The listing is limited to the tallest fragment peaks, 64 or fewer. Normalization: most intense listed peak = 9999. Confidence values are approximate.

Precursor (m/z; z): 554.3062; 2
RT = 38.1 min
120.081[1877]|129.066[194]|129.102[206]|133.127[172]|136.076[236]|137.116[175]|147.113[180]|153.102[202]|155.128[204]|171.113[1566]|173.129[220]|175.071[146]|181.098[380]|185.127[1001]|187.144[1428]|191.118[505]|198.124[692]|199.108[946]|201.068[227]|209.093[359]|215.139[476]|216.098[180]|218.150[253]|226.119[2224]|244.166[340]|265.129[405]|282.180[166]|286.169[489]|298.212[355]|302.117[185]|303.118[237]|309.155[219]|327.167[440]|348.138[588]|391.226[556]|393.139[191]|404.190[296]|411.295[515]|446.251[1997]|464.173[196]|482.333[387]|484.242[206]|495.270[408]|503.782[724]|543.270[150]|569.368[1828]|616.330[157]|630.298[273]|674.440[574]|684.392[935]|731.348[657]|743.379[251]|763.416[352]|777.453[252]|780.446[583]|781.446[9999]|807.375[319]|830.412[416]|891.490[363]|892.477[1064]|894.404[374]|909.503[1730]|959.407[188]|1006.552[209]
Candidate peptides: {"TPQPDSALIR[+10.0083]": "99%"}
Formula: C41[13C]6H80N10[15N]4O16
Error: +1.7 ppm
Backbone bonds with an ion: 9 of 9
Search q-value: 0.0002
Protein: Protoporphyrinogen oxidase (PPOX, P50336)
Observed mass: 1106.598 Da
Residues the ladder does not order: none
Fragment assignments: a2 = 171.11; b2-H2O = 181.10; y1 = 185.13; PQ-CO internal = 198.12; b2 = 199.11; PQ internal = 226.12; y2 = 298.21; b3-H2O = 309.16; b3 = 327.17; y7²⁺ = 391.23; y3 = 411.30; y8-H2O²⁺ = 446.25; y4 = 482.33; PDSAL internal = 484.24; y9-NH3²⁺ = 495.27; y9²⁺ = 503.78; y5 = 569.37; y6 = 684.39; y7 = 781.45; y8-H2O = 891.49; y8-NH3 = 892.48; y8 = 909.50; y9 = 1006.55

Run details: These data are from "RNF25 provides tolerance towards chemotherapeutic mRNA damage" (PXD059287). The sample was prepared from Homo sapiens. Experimental condition: strain: HAP1; material: cells; dose: 5 µM; time: 4 hours; extract: diGly (ubiquitin remnant) peptide enrichment. The peptides result from digestion with trypsin. Instrument: Q Exactive Plus; fragmentation: HCD.